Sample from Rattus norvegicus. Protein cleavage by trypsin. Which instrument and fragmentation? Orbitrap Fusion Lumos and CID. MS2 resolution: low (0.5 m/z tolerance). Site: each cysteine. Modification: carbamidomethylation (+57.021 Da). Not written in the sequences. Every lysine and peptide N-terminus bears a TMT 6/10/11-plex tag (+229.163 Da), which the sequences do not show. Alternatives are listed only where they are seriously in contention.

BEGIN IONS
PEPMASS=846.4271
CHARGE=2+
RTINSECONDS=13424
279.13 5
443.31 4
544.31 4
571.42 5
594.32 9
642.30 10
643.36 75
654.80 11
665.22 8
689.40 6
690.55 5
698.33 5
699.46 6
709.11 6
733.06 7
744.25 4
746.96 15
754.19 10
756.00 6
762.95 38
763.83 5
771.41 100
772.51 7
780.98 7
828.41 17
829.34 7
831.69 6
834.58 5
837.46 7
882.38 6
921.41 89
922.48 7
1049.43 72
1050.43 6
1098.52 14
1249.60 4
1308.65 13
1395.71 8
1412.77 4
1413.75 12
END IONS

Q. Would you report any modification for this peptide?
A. The answer is no.

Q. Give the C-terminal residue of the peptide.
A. The residue is methionine (M).

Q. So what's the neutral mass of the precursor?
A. 1690.840 Da, i.e. (m/z − 1.00728) × 2.

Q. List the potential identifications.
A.
1. NVTVQPDDPISFM, 99%

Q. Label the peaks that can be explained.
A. 594.32 = y5; 921.41 = y8; 1049.43 = y9; 1249.60 = y11; 443.31 = b2; 544.31 = b3; 643.36 = b4; 771.41 = b5; 1098.52 = b8; 1308.65 = b10; 1395.71 = b11; 279.13 = y2-H2O; 837.46 = p-H2O++; 772.51 = b5 isotope; 922.48 = y8 isotope; 1050.43 = y9 isotope